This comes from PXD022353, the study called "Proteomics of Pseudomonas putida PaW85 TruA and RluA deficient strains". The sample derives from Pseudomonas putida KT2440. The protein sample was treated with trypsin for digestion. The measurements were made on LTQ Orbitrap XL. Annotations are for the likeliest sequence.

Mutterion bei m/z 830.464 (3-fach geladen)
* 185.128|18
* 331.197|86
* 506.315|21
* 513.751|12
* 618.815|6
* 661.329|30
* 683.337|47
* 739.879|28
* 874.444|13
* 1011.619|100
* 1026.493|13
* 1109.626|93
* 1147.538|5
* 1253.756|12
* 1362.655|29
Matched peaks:
y9: 1011.619
b12++: 683.337
b13++: 739.879
y9++: 506.315
b9: 1026.493
b9++: 513.751
y11: 1253.756
b11++: 618.815
Sequence: GKDESRPQQPIELPVTNNLILK (weak, 60%)
Observed mass: 2488.370 Da